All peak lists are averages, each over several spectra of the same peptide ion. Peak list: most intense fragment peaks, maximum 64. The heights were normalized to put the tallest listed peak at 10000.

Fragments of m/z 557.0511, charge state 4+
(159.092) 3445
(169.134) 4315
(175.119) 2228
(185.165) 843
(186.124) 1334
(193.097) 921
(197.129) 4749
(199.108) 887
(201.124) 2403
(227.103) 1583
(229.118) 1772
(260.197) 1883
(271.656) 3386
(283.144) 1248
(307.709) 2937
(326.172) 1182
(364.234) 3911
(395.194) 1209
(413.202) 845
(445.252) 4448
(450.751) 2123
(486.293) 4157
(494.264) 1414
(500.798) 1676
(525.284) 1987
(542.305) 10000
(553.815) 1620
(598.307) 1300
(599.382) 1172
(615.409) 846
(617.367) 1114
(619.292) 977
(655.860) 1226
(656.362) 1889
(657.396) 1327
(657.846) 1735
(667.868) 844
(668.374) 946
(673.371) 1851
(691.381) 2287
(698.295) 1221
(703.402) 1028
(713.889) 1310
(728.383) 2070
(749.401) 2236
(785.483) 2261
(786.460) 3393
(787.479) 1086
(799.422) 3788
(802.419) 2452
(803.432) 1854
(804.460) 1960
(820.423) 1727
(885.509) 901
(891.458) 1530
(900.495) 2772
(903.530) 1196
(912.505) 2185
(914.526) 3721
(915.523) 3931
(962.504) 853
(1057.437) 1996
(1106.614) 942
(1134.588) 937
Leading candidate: LLHPETEAALTHLAWPGNVR - firm, 99%
Elemental formula: C101H157N29O28
Matched intensity: 40%
Bonds covered: 12 of 19
Matched peaks: W immonium 159.092; y(1) 175.119; int(PE-CO) 199.108; int(PE) 227.103; y(5) 2+ 271.656; b(3) 364.234; y(4) 445.252; y(9) 2+ 525.284; y(5) 542.305; y(12) 2+ 667.868; y(12) 2+ isotope 668.374; b(6)-H2O 673.371; b(6) 691.381; b(13) 2+ 713.889; y(6) 728.383; b(14) 2+ 749.401; y(7) 799.422; b(7) 820.423; b(8) 891.458; y(8) 912.505; b(9) 962.504

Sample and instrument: Organism of origin: Escherichia coli. The technique used to fragment the peptides was HCD.